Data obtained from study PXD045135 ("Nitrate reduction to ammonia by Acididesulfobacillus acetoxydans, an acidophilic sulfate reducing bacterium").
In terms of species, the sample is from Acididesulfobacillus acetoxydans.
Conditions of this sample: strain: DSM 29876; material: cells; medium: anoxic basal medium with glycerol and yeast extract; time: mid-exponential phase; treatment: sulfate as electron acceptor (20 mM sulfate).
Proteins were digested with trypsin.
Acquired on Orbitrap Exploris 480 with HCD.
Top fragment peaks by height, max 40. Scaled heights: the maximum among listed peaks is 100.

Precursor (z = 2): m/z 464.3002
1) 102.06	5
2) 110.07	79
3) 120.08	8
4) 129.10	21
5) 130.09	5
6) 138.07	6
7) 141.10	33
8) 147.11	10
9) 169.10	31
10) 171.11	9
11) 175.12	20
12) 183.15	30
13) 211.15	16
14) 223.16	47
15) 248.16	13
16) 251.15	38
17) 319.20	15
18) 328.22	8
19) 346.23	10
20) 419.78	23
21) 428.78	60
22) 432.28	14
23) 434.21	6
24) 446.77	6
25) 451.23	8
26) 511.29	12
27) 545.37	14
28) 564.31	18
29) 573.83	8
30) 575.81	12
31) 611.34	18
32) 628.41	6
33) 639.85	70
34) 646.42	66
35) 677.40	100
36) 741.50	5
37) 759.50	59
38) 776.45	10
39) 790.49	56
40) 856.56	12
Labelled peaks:
m/z 147.11: y1
m/z 248.16: y2
m/z 319.20: y3
m/z 432.28: y4
m/z 545.37: y5
m/z 646.42: y6
m/z 759.50: y7
m/z 856.56: y8
m/z 428.78: y8++
m/z 169.10: b2
m/z 129.10: y1-H2O
m/z 130.09: y1-NH3
m/z 628.41: y6-H2O
m/z 741.50: y7-H2O
m/z 419.78: y8-H2O++
m/z 141.10: a2
m/z 328.22: int LTL
ID: APLTLLATK - 0.99
Modifications: none; Monoisotopic mass: 926.5801 Da; Precursor mass error: +6.2 ppm; Intensity explained: 40%; Bonds covered: 8 of 8; From protein: Molybdopterin oxidoreductase Fe4S4 domain protein (DEACI_0349, A0A8S0WQ91); Protein positions: 586-594; Residues whose order the peaks leave open: none